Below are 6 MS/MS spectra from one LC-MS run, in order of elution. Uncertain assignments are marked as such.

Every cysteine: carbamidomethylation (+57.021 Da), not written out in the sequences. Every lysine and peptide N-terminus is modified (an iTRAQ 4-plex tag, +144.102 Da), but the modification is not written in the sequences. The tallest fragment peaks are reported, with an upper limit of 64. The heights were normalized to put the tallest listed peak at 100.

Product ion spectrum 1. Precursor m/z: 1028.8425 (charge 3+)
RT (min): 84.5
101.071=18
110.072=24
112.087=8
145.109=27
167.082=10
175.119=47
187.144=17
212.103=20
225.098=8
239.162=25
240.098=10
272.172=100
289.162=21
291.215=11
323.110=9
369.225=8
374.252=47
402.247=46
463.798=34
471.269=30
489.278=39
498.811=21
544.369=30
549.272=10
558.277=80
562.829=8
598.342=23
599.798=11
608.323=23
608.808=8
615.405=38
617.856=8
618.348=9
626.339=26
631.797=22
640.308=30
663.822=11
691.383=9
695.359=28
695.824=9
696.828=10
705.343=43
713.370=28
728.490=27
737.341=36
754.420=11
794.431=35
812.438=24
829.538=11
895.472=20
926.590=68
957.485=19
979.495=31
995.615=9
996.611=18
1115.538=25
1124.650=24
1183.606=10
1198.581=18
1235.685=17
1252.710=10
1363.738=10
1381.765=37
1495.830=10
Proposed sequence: SGISHSVTSDM(+15.99)QTIEQES(+79.97)PTLAKPR with an M+1 precursor
Certainty: confident
Matched intensity: 76%; Backbone bonds with an ion: 16 of 24; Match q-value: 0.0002
Marked peaks: 175.12 y1+ +R, 272.17 y2+ +P, 544.37 y3+ +K, 615.41 y4+ +A, 728.49 y5+ +L, 829.54 y6+ +T, 926.59 y7+ +P, 463.80 y7++, 289.16 b2+ +SG, 402.25 b3+ +I, 489.28 b4+ +S, 626.34 b5+ +H, 713.37 b6+ +S, 812.44 b7+ +V, 1115.54 b10+ +TSD, 558.28 b10++, 631.80 b11++ +M(+15.99), 695.82 b12++ +Q, 995.62 y8-H3PO4+, 1124.65 y9-H3PO4+, 562.83 y9-H3PO4++, 1252.71 y10-H3PO4+, 1381.77 y11-H3PO4+, 691.38 y11-H3PO4++, 471.27 b4-H2O+, 608.32 b5-H2O+, 695.36 b6-H2O+, 794.43 b7-H2O+, 895.47 b8-H2O+, 549.27 b10-H2O++, 1198.58 b11-CH4SO+, 737.34 b13-H2O++, 374.25 a3+, 598.34 a5+, 225.10 internal SH, 101.07 immonium Q, 110.07 immonium H, 112.09 immonium R-NH3, 145.11 whole tag, 996.61 y8-H3PO4+ 13C

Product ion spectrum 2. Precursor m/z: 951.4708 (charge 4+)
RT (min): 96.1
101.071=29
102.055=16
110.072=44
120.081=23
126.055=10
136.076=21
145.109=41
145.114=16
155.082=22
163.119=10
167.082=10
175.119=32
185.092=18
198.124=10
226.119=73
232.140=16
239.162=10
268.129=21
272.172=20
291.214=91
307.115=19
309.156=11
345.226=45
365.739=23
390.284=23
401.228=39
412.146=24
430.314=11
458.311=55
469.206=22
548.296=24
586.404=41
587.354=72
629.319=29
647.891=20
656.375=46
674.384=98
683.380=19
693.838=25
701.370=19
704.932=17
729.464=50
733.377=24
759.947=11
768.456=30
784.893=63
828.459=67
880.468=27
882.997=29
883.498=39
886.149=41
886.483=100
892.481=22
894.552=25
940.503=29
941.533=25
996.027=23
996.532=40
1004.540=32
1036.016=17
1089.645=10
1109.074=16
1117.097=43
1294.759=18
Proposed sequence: SLLESPGLTSGSDT(+79.97)PQQDNDQLNSEEKKK with an M+1 precursor
Certainty: doubtful
Competing matches: SLLESPGLTS(+79.97)GSDTPQQDNDQLNSEEKKK with an M+1 precursor, doubtful; SLLESPGLT(+79.97)SGSDTPQQDNDQLNSEEKKK with an M+1 precursor, doubtful; SLLESPGLTSGS(+79.97)DTPQQDNDQLNSEEKKK with an M+1 precursor, doubtful
Same sequence; the site is what is uncertain.
Marked peaks under the best match: 291.21 y1+ +K, 1294.76 y7+, 647.89 y7++, 768.46 y9++ +QL, 883.00 y11++ +ND, 940.50 y12++ +D, 1004.54 y13++ +Q, 1117.10 y15++ +PQ, 232.14 b1+ +S, 345.23 b2+ +L, 458.31 b3+ +L, 587.35 b4+ +E, 674.38 b5+ +S, 828.46 b7+ +PG, 941.53 b8+ +L, 759.95 y9-NH3++, 996.03 y13-NH3++, 656.38 b5-H2O+, 430.31 a3+, 469.21 internal PQQD, 101.07 immonium Q, 102.06 immonium E, 145.11 whole tag, 883.50 y11++ 13C, 996.53 y13-NH3++ 13C

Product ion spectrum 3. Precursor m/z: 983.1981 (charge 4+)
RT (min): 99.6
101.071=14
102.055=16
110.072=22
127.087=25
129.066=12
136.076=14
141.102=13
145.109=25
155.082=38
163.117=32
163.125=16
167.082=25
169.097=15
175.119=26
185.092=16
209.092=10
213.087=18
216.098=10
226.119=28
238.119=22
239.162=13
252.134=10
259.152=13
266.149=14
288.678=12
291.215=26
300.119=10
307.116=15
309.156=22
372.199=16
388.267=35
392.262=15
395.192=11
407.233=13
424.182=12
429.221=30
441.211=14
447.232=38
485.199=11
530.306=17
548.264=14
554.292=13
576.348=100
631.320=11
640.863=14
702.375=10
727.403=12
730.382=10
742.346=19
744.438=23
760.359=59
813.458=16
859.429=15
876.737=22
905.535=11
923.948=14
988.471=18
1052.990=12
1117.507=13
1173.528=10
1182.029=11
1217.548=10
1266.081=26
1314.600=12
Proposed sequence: NSTPSEPDSGQGPPAEEEEGEEEAAKEEAEAQGVR with an M+1 precursor
Certainty: fairly confident
Matched intensity: 41%; Backbone bonds with an ion: 16 of 34; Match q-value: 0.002
Marked peaks: 175.12 y1+ +R, 530.31 y5+, 730.38 y7+ +AE, 859.43 y8+ +E, 988.47 y9+ +E, 923.95 y16++, 1052.99 y18++ +EE, 1117.51 y19++ +E, 1182.03 y20++ +E, 1217.55 y21++ +A, 1266.08 y22++ +P, 1314.60 y23++ +P, 876.74 y23+++, 259.15 b1+ +N, 447.23 b3+ +ST, 631.32 b5+ +PS, 760.36 b6+ +E, 1173.53 y20-NH3++, 429.22 b3-H2O+, 742.35 b6-H2O+, 252.13 internal GPP, 266.15 internal PPA, 300.12 internal PDS, 395.19 internal PPAE, 485.20 internal PDSGQ, 101.07 immonium Q, 102.06 immonium E, 145.11 whole tag

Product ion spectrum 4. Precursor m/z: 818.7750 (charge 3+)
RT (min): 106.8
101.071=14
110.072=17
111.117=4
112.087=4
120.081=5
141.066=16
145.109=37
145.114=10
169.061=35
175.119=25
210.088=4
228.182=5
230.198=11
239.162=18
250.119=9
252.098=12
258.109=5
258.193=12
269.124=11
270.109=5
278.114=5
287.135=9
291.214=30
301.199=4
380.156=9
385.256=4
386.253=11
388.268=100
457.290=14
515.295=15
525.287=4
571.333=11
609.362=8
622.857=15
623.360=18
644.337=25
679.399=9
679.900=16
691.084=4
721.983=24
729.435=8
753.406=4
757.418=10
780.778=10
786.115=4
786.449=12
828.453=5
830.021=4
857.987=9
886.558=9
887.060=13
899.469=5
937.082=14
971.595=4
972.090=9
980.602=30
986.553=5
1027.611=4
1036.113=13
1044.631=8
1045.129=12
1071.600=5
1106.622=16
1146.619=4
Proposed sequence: LQEELASGKLVEQANS(+79.97)PK with an M+1 precursor
Certainty: confident
Matched intensity: 44%; Backbone bonds with an ion: 10 of 17; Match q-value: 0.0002
Marked peaks: 291.21 y1+ +K, 388.27 y2+ +P, 258.19 b1+ +L, 386.25 b2+ +Q, 515.30 b3+ +E, 644.34 b4+ +E, 757.42 b5+ +L, 828.45 b6+ +A, 622.86 b9++ +SGK, 679.40 b10++ +L, 457.29 y3-H3PO4+, 571.33 y4-H3PO4+, 899.47 y7-H3PO4+, 230.20 a1+, 101.07 immonium Q, 145.11 whole tag, 623.36 b9++ 13C, 679.90 b10++ 13C

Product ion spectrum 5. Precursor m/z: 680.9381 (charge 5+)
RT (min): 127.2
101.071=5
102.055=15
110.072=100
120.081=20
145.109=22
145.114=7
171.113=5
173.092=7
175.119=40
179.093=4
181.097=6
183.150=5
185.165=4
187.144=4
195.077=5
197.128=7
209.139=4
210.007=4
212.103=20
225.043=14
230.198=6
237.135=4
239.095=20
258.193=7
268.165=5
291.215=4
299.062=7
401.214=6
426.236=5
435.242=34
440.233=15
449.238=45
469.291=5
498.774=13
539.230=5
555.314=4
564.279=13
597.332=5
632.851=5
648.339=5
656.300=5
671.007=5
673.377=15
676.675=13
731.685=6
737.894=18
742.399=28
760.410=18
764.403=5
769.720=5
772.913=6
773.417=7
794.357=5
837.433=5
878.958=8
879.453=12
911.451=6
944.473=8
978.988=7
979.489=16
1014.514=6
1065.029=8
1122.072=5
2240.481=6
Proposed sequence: LPNFGSHVLTAAEM(+15.99)EAFKQRHS(+79.97)YPER with an M+1 precursor
Certainty: fairly confident
Matched intensity: 63%; Backbone bonds with an ion: 10 of 25; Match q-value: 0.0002
Marked peaks: 175.12 y1+ +R, 401.21 y3+ +PE, 564.28 y4+ +Y, 258.19 b1+ +L, 469.29 b3+ +PN, 673.38 b5+ +FG, 760.41 b6+ +S, 449.24 b7++ +H, 498.77 b8++ +V, 555.31 b9++ +L, 772.91 y11-H3PO4++, 837.43 y12-H3PO4++, 742.40 b6-H2O+, 440.23 b7-H2O++, 597.33 b10-NH3++, 632.85 b11-NH3++, 979.49 b17-H2O++, 230.20 a1+, 173.09 internal TA, 209.14 internal HV-CO, 212.10 internal PN, 237.14 internal HV, 101.07 immonium Q, 102.06 immonium E, 110.07 immonium H, 120.08 immonium F, 145.11 whole tag, 773.42 y11-H3PO4++ 13C

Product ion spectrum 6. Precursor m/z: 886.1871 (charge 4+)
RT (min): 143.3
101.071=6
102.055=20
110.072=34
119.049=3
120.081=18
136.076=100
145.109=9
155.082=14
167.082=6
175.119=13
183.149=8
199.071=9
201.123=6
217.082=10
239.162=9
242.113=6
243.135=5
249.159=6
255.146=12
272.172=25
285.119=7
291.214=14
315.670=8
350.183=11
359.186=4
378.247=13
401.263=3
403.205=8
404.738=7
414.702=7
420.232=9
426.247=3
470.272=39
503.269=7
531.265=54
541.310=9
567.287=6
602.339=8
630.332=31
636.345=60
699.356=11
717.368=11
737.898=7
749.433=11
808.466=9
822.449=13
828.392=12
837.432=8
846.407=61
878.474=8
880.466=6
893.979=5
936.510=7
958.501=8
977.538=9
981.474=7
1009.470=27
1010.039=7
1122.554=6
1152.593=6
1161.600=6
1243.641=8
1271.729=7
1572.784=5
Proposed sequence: SGNQVSEYISNTFLDKQHEVEIPS(+79.97)PTPR with an M+1 precursor
Certainty: confident
Matched intensity: 76%; Backbone bonds with an ion: 10 of 27
Marked peaks: 175.12 y1+ +R, 272.17 y2+ +P, 470.27 y4+ +PT, 403.21 b3+ +SGN, 531.27 b4+ +Q, 630.33 b5+ +V, 717.37 b6+ +S, 846.41 b7+ +E, 1009.47 b8+ +Y, 1122.55 b9+ +I, 255.15 y2-NH3+, 636.35 y6-H3PO4+, 749.43 y7-H3PO4+, 878.47 y8-H3PO4+, 977.54 y9-H3PO4+, 1243.64 y11-H3PO4+, 822.45 y13-H3PO4++, 936.51 y15-H3PO4++, 1010.04 y16-H3PO4++, 699.36 b6-H2O+, 828.39 b7-H2O+, 503.27 a4+, 602.34 a5+, 981.47 a8+, 199.07 internal SE-H2O, 201.12 internal IS, 217.08 internal SE, 243.14 internal EI, 401.26 internal KQ, 101.07 immonium Q, 102.06 immonium E, 110.07 immonium H, 120.08 immonium F, 136.08 immonium Y, 145.11 whole tag

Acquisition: Species: Mus musculus. The study asks how type I interferon (IFN-α) changes protein phosphorylation in the brain. Primary mouse microglia and astrocytes were treated with IFN-α for 0, 5, 15 and 30 min, and cerebella of transgenic GIFN39 mice with brain-targeted IFN-α production were compared with wild-type mice. Conditions were multiplexed with isobaric labels, and peptides were split into phospho-enriched and non-phosphorylated populations with HILIC fractionation. Recorded for this sample: material: primary astrocytes; extract: singly phosphorylated peptides; fraction: 2. The protease used was trypsin. The data come from Q Exactive.